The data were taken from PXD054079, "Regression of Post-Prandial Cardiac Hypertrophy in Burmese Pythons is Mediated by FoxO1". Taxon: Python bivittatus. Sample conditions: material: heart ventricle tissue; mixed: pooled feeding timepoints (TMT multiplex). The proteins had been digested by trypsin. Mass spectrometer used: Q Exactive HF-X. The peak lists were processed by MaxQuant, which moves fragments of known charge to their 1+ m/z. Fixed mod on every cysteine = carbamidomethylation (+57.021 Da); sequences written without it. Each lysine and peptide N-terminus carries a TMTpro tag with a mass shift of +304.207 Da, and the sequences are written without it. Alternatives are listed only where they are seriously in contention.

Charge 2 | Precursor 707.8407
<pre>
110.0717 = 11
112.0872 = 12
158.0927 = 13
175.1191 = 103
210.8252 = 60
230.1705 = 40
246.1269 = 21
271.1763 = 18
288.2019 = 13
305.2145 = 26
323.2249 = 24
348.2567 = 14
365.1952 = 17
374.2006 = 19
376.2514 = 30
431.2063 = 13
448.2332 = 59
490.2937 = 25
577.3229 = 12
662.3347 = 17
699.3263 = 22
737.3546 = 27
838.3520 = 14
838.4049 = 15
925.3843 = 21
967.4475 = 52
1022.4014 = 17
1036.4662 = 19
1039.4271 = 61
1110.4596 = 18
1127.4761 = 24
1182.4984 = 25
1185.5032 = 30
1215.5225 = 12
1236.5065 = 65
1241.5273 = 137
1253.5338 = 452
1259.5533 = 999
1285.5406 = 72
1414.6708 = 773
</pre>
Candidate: ANSCTECIR (firm)
Modified residues: only the fixed ones
Elemental formula: C49[13C]7H96N16[15N]2O20S2
Precursor mass error: +0.2 ppm
Explained intensity: 41%
Bonds covered: 8 of 8
Protein match: Integrin beta (ITGB4, A0A9F2QX09)
Taxon: Python bivittatus
Ions assigned:
| m/z | ion |
|---|---|
| 112.0872 | Imm-R-NH3 |
| 158.0927 | y1-NH3 |
| 175.1191 | y1 |
| 271.1763 | y2-NH3 |
| 288.2019 | y2 |
| 305.2145 | intact tag |
| 348.2567 | a1 |
| 376.2514 | b1 |
| 431.2063 | y3-NH3 |
| 448.2332 | y3 |
| 490.2937 | b2 |
| 577.3229 | b3 |
| 699.3263 | p-NH3^2 |
| 737.3546 | b4 |
| 838.3520 | y6 |
| 838.4049 | b5 |
| 925.3843 | y7 |
| 967.4475 | b6 |
| 1022.4014 | y8-NH3 |
| 1039.4271 | y8 |
| 1110.4596 | b7-NH3 |
| 1127.4761 | b7 |
| 1414.6708 | p |